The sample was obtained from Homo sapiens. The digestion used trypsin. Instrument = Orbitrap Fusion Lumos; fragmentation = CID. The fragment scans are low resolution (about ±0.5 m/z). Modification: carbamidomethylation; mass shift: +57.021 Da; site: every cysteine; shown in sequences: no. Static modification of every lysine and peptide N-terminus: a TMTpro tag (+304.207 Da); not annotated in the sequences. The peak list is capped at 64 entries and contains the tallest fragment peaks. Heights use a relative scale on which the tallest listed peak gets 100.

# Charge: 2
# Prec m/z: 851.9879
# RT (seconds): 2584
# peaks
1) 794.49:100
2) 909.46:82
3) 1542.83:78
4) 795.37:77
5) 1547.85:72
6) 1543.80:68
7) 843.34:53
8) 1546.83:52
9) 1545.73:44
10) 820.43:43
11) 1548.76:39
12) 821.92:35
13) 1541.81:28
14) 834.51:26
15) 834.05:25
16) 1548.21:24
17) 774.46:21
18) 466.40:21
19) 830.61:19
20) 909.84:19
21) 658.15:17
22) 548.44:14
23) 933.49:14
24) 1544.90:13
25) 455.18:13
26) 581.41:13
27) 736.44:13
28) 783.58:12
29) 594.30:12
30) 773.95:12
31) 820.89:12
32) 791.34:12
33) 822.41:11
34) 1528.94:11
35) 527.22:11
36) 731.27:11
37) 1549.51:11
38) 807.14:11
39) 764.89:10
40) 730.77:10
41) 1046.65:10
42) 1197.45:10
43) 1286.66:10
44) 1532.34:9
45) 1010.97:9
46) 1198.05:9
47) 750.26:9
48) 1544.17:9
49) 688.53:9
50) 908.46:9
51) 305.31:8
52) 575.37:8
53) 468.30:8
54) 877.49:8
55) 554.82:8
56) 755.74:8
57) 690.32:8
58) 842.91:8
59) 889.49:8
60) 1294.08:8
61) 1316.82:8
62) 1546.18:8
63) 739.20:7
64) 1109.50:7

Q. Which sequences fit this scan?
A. GKDSLYAQGR
ID confidence: 0.98

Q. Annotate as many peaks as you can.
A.
y8++ 455.18
y5+ 594.30
y6-NH3+ 690.32
y7+ or b2+ 794.49
precursor-H2O++ 843.34
y8+ 909.46
b5+ 1109.50
b9+ 1528.94

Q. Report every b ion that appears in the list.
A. b5 and b9.

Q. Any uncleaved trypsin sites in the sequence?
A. 1 altogether: after K2.